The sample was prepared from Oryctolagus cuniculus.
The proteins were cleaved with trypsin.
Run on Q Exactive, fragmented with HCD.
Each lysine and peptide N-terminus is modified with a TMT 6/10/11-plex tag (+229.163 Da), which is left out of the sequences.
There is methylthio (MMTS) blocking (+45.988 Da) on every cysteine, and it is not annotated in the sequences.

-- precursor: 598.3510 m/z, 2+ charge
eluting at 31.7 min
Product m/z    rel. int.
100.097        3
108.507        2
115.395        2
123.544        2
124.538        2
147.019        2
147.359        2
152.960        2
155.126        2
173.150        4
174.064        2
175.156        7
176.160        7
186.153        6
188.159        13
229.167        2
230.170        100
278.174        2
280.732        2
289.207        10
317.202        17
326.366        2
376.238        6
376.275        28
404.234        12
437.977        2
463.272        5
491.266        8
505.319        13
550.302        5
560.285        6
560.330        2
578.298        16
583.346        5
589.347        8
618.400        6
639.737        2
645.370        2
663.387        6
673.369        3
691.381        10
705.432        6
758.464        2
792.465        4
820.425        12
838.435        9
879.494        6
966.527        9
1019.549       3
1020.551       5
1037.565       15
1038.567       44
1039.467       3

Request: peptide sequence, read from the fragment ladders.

In neutral form, the 2+ precursor at m/z 598.3510 has a mass of 1194.687 Da.

y series from the C-terminal end, starting value H2O + H+ (19.018):
y1 376.275: +357.257 = K(+229.16)
y2 505.319: +129.044 = E
y3 618.400: +113.081 = L/I
y4 705.432: +87.032 = S
y5 792.465: +87.033 = S
y6 879.494: +87.029 = S
The whole peptide (MH+) lies 316.20 above the last y ion, matching S with the terminal +229.16

b ions, from the N-terminus, starting at a proton (1.007):
b1 317.202: +316.195 = S with the terminal +229.16
b2 404.234: +87.032 = S
b3 491.266: +87.032 = S
b4 578.298: +87.032 = S
b5 691.381: +113.083 = L/I
b6 820.425: +129.044 = E
Remainder from the last b ion to MH+ minus water: 357.26 = K(+229.16)

The peptide that matches is SSSSLEK, with a calculated mass of 1194.686 Da. Note that the steps do not separate L from I.

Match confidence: very strong
Annotation:
230.170: cleaved tag
376.275: y1
317.202: b1
578.298: b4
505.319: y2
404.234: b2
820.425: b6
691.381: b5
289.207: a1
589.347: parent-H2O^2+
491.266: b3
879.494: y6
663.387: a5
560.285: b4-H2O
376.238: a2
618.400: y3
705.432: y4
550.302: a4
463.272: a3
792.465: y5
673.369: b5-H2O